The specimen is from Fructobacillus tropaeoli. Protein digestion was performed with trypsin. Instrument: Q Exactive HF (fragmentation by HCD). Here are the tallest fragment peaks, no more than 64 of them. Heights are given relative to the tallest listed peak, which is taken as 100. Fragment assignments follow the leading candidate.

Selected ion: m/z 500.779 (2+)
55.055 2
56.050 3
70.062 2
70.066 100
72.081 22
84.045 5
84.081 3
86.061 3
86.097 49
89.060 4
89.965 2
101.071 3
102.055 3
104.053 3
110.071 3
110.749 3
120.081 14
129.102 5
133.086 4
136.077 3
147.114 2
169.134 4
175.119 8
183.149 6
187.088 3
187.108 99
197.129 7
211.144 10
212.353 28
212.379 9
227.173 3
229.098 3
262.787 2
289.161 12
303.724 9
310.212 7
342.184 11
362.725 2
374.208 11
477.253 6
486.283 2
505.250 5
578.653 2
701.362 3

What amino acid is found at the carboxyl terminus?
Alanine, A.

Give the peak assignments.
187.108 y2 +PA, 229.098 b2 +MP, 342.184 b3 +L, 505.250 b4 +Y, 701.362 b6 +PV, 477.253 a4, 169.134 internal-PV-CO, 183.149 internal-PL-CO, 197.129 internal-PV, 211.144 internal-PL, 310.212 internal-PVL, 374.208 internal-PLY, 70.066 P immonium, 72.081 V immonium, 86.097 L/I immonium, 104.053 M immonium, 136.077 Y immonium

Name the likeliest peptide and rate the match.
MPLYPVLPA
Estimated confidence: 0.95